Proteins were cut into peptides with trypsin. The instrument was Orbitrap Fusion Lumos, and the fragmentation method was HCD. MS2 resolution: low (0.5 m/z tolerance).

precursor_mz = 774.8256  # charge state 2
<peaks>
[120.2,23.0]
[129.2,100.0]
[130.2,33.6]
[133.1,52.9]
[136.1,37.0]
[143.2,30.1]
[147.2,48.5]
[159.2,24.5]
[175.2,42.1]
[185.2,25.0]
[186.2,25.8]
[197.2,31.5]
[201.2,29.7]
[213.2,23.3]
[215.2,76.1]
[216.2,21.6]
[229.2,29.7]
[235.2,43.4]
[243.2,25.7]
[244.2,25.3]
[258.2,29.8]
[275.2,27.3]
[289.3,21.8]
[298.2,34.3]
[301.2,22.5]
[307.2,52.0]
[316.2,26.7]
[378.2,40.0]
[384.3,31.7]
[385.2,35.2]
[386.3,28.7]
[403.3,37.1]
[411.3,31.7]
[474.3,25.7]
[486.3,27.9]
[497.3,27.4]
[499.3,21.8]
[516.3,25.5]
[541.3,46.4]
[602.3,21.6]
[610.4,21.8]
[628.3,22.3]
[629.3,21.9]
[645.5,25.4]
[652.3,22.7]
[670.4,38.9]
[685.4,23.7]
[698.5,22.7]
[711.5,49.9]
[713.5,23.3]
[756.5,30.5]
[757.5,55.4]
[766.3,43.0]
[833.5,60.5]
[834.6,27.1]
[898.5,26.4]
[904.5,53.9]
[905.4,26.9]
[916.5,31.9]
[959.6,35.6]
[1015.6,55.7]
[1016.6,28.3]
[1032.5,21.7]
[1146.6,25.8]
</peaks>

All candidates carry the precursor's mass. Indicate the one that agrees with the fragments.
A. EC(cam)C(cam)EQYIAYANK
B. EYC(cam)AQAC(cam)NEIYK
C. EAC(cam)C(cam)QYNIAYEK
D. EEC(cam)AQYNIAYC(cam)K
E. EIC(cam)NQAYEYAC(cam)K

Answer: E (EIC(cam)NQAYEYAC(cam)K).

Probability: 99%
Peak annotations: 129.2 (y1-H2O), 136.1 (immonium Y), 147.2 (y1), 215.2 (a2), 243.2 (b2), 289.3 (y2-H2O), 307.2 (y2), 378.2 (y3), 385.2 (b3-H2O), 403.3 (b3), 499.3 (b4-H2O), 541.3 (y4), 628.3 (b5-NH3), 645.5 (b5), 652.3 (y5-H2O), 670.4 (y5), 766.3 (parent-H2O++), 833.5 (y6), 834.6 (y6 isotope), 904.5 (y7), 905.4 (y7 isotope), 1032.5 (y8), 1146.6 (y9)